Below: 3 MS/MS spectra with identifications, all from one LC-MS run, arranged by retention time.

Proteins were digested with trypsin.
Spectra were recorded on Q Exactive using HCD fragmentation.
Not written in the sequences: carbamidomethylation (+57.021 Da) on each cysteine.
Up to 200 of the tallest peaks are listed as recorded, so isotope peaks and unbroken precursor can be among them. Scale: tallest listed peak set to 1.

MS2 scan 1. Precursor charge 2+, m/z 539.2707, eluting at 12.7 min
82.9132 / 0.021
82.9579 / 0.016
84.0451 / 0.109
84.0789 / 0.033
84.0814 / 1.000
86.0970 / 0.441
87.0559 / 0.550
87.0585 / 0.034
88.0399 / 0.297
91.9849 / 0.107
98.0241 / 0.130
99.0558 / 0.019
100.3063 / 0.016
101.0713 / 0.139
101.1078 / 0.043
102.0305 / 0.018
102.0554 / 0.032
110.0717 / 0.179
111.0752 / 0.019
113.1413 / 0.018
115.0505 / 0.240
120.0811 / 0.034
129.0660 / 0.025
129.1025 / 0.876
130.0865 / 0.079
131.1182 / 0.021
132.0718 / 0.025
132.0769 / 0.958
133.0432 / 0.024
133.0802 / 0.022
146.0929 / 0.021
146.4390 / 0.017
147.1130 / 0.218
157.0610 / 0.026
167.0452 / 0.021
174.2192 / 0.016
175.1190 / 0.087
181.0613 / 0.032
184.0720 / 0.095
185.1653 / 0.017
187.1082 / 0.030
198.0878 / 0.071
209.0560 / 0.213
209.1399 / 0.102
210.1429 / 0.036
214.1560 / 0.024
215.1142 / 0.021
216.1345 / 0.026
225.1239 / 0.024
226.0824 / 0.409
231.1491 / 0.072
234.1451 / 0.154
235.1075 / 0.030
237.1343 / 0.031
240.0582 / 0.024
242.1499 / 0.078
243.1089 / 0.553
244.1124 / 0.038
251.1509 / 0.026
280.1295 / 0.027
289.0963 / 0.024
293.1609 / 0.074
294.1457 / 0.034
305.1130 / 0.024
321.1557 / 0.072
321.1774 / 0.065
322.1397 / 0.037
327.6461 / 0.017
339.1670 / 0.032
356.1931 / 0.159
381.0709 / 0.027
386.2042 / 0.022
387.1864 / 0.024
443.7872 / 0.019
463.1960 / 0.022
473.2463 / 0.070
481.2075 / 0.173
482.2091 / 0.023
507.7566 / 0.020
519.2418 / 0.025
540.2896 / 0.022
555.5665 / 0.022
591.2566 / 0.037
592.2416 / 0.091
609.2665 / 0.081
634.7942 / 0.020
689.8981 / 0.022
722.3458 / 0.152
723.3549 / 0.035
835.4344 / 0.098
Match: NQLLQCSSK, 99%
Chemical formula: C43H76N14O16S | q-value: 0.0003 | Neutral mass: 1076.527 Da
Matched peaks: 84.0451: immonium Q-NH3 | 84.0814: immonium K-NH3 | 86.0970: immonium L/I | 87.0559: a1 | 101.0713: immonium Q | 101.1078: immonium K | 129.1025: y1-H2O | 130.0865: y1-NH3 | 133.0432: immonium C(cam) | 147.1130: y1 | 215.1142: a2 | 216.1345: y2-H2O | 226.0824: b2-NH3 | 234.1451: y2 | 243.1089: b2 | 244.1124: b2 M+1 | 321.1774: y3 | 339.1670: b3-NH3 | 356.1931: b3 | 463.1960: y4-H2O | 473.2463: y8-H2O(2+) | 481.2075: y4 | 482.2091: y4 M+1 | 591.2566: y5-H2O | 592.2416: y5-NH3 | 609.2665: y5 | 722.3458: y6 | 723.3549: y6 M+1 | 835.4344: y7

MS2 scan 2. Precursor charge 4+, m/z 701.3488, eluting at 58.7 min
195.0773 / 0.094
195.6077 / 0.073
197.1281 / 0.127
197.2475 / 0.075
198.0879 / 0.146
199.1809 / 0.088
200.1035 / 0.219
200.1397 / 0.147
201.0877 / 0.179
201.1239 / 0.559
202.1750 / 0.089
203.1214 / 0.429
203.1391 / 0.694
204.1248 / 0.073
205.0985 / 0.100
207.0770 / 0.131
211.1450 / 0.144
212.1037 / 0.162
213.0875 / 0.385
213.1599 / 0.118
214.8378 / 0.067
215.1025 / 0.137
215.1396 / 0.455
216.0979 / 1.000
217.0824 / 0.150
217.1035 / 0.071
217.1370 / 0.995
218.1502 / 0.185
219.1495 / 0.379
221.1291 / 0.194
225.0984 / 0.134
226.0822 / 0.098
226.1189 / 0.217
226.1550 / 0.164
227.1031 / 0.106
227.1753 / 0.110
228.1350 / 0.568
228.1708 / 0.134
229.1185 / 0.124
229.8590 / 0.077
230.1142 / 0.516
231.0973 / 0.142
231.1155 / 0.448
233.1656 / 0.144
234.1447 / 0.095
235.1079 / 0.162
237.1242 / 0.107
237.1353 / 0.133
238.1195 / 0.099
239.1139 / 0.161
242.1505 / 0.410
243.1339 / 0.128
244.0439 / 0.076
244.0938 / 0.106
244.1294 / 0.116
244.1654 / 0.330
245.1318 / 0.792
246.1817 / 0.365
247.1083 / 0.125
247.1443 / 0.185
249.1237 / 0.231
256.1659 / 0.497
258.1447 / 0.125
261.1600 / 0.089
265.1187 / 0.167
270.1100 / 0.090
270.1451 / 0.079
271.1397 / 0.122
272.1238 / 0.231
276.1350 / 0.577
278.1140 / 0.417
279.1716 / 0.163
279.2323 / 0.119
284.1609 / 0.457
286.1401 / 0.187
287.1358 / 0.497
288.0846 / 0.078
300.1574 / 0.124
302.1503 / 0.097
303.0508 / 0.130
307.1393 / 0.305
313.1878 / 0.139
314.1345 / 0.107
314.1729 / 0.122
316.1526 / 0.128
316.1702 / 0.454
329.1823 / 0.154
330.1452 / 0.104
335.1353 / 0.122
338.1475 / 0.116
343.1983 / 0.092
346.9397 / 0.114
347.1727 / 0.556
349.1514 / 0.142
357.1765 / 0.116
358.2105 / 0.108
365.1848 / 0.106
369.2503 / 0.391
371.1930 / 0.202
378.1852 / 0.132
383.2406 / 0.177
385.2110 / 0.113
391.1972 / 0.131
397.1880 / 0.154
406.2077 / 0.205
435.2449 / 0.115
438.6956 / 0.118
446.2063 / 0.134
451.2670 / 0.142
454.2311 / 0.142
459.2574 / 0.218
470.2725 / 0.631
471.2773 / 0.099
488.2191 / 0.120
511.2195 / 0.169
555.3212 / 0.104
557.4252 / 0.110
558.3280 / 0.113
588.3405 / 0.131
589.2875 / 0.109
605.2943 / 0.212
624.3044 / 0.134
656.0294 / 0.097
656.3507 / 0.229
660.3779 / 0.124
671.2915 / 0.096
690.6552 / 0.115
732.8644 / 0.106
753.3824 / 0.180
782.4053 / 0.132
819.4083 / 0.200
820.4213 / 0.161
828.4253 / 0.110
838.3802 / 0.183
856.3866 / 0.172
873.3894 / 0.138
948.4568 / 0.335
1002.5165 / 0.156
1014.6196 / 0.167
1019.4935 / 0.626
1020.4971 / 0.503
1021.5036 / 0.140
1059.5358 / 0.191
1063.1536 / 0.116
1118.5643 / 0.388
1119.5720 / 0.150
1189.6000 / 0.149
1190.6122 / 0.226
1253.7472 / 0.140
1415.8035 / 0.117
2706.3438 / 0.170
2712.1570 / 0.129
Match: VGGGYGSTQSTIMVFQAVAEYWSHVK, 90%
Chemical formula: C127H188N32O38S | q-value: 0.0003 | Neutral mass: 2801.366 Da
Matched peaks: 228.1708: y2-H2O | 246.1817: y2 | 271.1397: b4 | 383.2406: y3 | 470.2725: y4 | 471.2773: y4 M+1 | 656.3507: y5 | 732.8644: y12(2+) | 782.4053: y13(2+) | 819.4083: y6 | 948.4568: y7 | 1019.4935: y8 | 1020.4971: y8 M+1 | 1021.5036: y8 M+2 | 1118.5643: y9 | 1119.5720: y9 M+1 | 1189.6000: y10

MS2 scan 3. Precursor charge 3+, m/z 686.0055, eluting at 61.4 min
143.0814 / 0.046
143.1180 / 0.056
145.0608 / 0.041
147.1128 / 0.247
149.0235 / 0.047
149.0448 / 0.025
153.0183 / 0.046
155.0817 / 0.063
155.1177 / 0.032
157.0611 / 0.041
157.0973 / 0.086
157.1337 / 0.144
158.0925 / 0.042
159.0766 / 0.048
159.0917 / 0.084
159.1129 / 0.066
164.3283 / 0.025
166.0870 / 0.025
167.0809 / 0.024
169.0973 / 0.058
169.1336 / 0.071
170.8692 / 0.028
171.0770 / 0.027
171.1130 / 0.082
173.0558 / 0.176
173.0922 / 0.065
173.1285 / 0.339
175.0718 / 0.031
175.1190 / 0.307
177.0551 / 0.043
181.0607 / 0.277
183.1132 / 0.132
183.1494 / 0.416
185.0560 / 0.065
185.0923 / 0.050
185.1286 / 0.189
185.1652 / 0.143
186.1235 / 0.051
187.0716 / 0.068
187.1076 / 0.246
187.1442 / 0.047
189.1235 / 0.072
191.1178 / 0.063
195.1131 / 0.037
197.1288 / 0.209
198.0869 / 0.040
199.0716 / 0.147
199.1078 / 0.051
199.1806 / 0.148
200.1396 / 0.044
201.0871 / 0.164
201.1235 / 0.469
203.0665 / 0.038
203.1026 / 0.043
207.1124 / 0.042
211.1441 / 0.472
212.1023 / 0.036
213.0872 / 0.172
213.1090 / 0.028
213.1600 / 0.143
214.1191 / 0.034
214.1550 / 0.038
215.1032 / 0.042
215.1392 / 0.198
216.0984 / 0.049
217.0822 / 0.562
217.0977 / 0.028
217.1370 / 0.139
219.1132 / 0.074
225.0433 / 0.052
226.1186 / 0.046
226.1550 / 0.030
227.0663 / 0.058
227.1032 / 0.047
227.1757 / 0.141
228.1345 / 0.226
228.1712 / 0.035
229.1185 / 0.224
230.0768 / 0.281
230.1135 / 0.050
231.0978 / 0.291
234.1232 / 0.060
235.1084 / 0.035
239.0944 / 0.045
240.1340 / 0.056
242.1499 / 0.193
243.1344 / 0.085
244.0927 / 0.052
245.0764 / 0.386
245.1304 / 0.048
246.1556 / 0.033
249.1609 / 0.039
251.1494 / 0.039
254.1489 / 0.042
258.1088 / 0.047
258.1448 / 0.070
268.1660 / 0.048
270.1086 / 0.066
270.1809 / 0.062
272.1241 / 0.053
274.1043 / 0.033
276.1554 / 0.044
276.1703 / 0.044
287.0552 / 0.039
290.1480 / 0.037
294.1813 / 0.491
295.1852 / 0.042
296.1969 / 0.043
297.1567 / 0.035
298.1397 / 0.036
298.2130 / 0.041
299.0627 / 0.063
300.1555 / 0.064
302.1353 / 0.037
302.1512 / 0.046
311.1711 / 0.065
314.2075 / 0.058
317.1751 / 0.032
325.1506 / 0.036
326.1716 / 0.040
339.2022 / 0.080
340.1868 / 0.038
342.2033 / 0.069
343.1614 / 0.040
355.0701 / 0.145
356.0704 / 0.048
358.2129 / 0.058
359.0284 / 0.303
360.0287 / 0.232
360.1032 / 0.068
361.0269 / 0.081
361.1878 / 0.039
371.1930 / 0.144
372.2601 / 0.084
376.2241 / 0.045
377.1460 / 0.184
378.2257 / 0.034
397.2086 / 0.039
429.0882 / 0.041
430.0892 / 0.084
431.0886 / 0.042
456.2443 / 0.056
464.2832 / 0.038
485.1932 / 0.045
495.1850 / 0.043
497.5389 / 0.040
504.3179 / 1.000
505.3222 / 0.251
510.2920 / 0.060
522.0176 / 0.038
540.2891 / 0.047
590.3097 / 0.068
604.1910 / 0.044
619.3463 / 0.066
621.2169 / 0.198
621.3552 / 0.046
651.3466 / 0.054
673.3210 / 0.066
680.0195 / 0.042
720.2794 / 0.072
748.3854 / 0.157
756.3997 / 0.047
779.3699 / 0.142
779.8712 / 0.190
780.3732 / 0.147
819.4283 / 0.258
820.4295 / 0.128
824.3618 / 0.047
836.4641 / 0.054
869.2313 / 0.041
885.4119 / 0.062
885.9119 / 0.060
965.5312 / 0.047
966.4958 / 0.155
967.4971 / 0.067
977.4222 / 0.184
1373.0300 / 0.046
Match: DEDNFVKELFAEDPLFK, 99%
Chemical formula: C95H138N20O31 | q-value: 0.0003 | Neutral mass: 2054.995 Da
Matched peaks: 147.1128: y1 | 217.0822: a2 | 227.0663: b2-H2O | 245.0764: b2 | 276.1703: y2-H2O | 294.1813: y2 | 295.1852: y2 M+1 | 326.1716: internal DPL | 358.2129: internal PLF | 360.1032: b3 | 361.1878: internal NFV | 377.1460: internal DNF | 504.3179: y4 | 505.3222: y4 M+1 | 540.2891: y9(2+) | 604.1910: b5-NH3 | 619.3463: y5 | 621.2169: b5 | 720.2794: b6 | 748.3854: y6 | 819.4283: y7 | 820.4295: y7 M+1 | 966.4958: y8 | 967.4971: y8 M+1 | 977.4222: b8